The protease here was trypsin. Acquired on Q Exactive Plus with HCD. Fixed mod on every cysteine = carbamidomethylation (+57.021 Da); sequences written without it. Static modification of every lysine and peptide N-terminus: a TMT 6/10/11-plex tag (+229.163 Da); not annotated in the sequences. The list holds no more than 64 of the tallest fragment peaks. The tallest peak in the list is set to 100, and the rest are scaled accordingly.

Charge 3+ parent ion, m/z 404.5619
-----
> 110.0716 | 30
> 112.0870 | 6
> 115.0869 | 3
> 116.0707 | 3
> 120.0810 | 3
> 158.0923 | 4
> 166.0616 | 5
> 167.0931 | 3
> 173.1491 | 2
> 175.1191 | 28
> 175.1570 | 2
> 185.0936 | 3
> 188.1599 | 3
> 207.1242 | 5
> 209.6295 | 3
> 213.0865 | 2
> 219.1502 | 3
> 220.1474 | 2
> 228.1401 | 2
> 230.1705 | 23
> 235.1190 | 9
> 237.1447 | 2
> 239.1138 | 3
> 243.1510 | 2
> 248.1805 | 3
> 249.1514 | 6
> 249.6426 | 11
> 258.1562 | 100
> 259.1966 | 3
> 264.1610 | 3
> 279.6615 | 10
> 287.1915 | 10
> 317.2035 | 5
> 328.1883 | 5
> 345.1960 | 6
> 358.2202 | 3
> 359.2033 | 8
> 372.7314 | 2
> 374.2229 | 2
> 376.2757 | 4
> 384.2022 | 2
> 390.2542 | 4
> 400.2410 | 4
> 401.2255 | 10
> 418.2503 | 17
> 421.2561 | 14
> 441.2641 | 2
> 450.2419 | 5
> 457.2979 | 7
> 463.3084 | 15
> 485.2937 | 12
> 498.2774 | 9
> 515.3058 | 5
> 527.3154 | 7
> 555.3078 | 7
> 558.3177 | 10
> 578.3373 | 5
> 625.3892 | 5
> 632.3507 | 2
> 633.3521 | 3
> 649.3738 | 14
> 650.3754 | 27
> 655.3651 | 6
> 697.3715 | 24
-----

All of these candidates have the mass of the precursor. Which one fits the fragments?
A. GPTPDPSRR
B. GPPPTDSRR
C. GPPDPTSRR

Candidate A, GPTPDPSRR. Matched b and y fragment ions: 8 for A, 4 for B and 4 for C.

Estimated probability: 95%
Fragment matches: y1+ = 175.1191 | y3+ = 418.2503 | y3++ = 209.6295 | y4+ = 515.3058 | y4++ = 258.1562 | b1+ = 287.1915 | b3+ = 485.2937 | b5+ = 697.3715 | y1-NH3+ = 158.0923 | y3-H2O+ = 400.2410 | y3-NH3+ = 401.2255 | y4-NH3+ = 498.2774 | y4-H2O++ = 249.1514 | y4-NH3++ = 249.6426 | a1+ = 259.1966 | a3+ = 457.2979 | internal-PS = 185.0936 | internal-PD = 213.0865 | imm. R-NH3 = 112.0870 | intact tag = 230.1705